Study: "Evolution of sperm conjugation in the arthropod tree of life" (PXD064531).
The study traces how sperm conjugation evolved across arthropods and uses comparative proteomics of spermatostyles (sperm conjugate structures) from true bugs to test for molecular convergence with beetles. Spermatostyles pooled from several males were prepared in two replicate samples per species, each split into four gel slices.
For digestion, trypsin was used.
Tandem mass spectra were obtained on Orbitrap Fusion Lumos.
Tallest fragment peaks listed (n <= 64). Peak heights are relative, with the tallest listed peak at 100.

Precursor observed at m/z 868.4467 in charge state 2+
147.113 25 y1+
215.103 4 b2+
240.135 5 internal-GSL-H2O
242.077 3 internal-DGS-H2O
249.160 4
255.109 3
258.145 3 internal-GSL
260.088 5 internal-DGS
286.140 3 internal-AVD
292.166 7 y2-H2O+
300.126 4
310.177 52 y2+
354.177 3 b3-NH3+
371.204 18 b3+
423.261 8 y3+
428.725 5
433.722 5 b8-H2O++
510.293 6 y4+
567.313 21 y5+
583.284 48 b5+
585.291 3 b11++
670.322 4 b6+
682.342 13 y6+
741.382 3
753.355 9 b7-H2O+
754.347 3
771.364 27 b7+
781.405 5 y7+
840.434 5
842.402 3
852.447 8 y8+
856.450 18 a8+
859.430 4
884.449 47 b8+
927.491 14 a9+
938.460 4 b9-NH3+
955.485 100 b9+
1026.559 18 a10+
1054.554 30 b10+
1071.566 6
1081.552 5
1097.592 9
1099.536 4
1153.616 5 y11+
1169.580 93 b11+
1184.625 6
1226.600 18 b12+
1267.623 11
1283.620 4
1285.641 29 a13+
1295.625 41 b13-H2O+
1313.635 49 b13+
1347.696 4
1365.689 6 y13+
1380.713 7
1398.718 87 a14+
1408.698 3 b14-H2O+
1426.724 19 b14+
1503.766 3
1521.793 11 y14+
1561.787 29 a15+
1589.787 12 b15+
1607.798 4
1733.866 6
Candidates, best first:
1) VDRPDSTIAVDGSLYK (0.99)
Share of listed intensity explained: 90%
Cleavages seen: 13 of 15
Protein match: Phosphotransferase (g.34410, A0A1B6GD76)
Location: 234-249
Residues the ladder does not order: V1-D2, P4-D5